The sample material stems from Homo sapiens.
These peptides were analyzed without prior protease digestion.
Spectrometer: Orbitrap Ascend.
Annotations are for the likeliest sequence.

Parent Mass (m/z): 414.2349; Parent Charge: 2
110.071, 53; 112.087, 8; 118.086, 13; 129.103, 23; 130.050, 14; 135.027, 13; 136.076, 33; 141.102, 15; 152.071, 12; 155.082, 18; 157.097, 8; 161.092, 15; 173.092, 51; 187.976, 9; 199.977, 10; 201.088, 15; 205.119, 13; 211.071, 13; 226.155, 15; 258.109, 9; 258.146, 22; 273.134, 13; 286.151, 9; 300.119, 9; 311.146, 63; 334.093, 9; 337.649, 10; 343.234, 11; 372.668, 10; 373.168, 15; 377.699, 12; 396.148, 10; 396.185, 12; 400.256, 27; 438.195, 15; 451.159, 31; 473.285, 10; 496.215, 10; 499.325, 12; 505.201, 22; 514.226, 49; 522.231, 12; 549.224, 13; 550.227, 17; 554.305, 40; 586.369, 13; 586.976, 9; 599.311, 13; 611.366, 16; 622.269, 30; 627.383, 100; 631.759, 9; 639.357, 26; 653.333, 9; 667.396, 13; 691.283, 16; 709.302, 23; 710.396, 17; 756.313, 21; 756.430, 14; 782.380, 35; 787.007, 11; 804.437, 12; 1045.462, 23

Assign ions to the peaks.
118.09 y1; 173.09 a2; 201.09 b2; 258.11 b3; 343.23 y3; 400.26 y4; 499.33 y5; 627.38 y7; 756.43 y8

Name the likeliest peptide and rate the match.
#1 AEGAVGPKV (prob. 0.99)

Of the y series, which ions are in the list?
y1, y3, y4, y5, y7 and y8.

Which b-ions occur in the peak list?
b2 and b3.

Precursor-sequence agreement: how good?
Expected m/z 414.2347; deviation +0.5 ppm.